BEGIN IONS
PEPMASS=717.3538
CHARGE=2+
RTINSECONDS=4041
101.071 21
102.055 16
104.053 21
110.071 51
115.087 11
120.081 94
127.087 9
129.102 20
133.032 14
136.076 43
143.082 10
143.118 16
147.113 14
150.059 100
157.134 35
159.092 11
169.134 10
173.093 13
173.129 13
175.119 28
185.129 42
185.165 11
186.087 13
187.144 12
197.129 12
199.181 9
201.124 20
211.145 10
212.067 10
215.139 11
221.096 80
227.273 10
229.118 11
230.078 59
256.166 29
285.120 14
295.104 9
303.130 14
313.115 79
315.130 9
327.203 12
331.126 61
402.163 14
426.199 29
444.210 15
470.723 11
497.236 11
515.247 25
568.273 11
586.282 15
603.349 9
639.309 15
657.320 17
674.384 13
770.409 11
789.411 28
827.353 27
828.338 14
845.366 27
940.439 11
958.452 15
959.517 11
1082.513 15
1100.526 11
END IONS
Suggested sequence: DNTISEGQIAALAM
Confidence in the match: 99%
Modifications: none; Formula: C59H100N16O23S; Precursor error: +4.4 ppm; Matched intensity: 60%; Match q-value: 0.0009; Observed mass: 1432.693 Da
Peaks accounted for:
101.071 Q immonium
102.055 E immonium
104.053 M immonium
115.087 AA-CO internal
143.082 AA internal
150.059 y1
157.134 IA-CO internal
173.129 IS-CO internal
185.129 IA internal
186.087 GQ internal
187.144 TI-CO internal
197.129 TI-H2O internal
201.124 IS internal
212.067 b2-H2O
215.139 TI internal
221.096 y2
230.078 b2
256.166 IAA internal
303.130 a3
313.115 b3-H2O
315.130 EGQ internal
327.203 AALA internal
331.126 b3
402.163 SEGQ internal
426.199 b4-H2O
444.210 b4
827.353 b8-H2O
828.338 b8-NH3
845.366 b8
940.439 b9-H2O
958.452 b9
1082.513 b11-H2O
1100.526 b11

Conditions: Protease for the digest: trypsin. Fragmentation method: HCD.